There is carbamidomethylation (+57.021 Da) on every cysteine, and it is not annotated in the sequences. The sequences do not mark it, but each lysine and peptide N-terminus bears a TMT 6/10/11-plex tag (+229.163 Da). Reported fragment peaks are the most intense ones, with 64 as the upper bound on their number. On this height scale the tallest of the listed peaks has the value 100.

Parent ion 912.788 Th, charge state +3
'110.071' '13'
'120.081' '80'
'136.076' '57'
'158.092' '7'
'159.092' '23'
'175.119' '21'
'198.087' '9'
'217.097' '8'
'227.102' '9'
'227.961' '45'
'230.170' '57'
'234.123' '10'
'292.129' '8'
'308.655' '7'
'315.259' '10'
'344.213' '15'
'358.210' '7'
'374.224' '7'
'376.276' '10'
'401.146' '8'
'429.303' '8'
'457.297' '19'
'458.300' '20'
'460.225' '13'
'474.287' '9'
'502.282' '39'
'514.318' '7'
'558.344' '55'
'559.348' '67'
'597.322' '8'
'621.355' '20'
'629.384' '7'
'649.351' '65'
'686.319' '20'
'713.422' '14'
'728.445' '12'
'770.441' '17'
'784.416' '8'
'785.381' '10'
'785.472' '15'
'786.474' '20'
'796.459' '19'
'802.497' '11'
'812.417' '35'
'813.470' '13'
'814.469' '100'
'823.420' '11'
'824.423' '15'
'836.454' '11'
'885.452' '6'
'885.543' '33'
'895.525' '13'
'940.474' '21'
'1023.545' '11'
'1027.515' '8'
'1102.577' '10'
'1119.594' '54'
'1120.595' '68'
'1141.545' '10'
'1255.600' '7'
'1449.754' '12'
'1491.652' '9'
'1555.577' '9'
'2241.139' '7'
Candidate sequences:
1. GSQFYQSNFSELPSWNFLLSR (confidence 90%)
Modifications: only the fixed ones
Theoretical neutral mass: 2735.3547 Da
Explained intensity: 44%
Bond coverage: 8 of 20
Protein: E3 ubiquitin-protein ligase hyd (hyd, P51592)
Organism: Drosophila melanogaster
Order not shown by the fragments: G1-S2, S7-N8, F9-L12, P13-S20
Ion assignments: F immonium at 120.081; Y immonium at 136.076; y1-NH3 at 158.092; W immonium at 159.092; y1 at 175.119; cleaved tag at 230.170; y3-NH3 at 358.210; b2 at 374.224; a3 at 474.287; b3 at 502.282; a4 at 621.355; b4 at 649.351; a5 at 784.416; b5 at 812.417; b6 at 940.474; y9-NH3 at 1102.577; y9 at 1119.594; y9 isotope at 1120.595; b8 at 1141.545

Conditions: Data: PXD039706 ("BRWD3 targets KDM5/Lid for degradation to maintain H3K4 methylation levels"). Sample organism: Drosophila melanogaster. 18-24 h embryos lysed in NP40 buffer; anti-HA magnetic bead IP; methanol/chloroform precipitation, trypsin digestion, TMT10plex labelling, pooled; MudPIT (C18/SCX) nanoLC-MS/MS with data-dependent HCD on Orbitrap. Recorded for this sample: material: embryos; time: 18-24 h after egg laying; extract: anti-HA immunoprecipitation; mixed conditions: BRWD3-HA IP and Oregon-R control IP, 3 replicates each. Protease: trypsin. Run on Orbitrap Fusion, fragmented with HCD.